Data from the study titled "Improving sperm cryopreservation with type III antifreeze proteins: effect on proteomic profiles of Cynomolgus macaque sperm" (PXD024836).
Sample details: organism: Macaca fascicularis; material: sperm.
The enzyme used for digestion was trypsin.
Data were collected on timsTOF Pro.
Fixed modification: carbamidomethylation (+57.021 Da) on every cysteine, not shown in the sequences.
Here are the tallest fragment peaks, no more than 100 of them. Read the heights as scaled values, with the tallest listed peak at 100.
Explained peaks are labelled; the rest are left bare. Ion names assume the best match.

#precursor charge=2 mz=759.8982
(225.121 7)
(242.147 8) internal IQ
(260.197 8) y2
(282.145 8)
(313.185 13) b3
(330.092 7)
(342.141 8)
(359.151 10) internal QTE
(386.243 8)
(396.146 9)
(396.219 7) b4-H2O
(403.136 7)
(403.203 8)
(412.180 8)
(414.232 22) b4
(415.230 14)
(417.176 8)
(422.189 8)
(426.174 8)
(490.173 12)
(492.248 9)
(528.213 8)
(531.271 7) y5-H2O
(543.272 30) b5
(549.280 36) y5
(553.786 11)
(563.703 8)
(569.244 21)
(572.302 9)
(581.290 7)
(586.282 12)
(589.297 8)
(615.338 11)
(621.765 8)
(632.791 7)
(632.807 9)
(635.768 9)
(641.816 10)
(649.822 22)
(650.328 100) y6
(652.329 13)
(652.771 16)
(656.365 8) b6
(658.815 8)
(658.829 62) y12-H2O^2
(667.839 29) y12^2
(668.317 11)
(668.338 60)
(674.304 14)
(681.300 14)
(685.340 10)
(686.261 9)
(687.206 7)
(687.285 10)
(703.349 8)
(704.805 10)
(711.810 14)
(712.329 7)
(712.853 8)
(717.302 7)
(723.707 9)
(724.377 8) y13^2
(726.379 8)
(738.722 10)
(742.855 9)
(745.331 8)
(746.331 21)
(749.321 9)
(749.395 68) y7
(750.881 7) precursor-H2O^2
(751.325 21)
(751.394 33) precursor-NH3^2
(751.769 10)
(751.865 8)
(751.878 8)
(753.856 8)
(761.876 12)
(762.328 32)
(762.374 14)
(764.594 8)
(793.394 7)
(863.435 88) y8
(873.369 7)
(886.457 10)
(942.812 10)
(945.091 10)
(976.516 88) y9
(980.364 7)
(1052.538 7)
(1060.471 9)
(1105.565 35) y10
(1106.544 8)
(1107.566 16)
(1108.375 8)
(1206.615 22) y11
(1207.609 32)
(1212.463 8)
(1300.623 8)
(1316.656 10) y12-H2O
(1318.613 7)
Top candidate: AIQTELNVTSSDLK, confident, 99%
Elemental formula: C64H111N17O25
Calculated monoisotopic mass: 1517.7937 Da
Backbone bonds with an ion: 10 of 13
Neutral mass: 1517.782 Da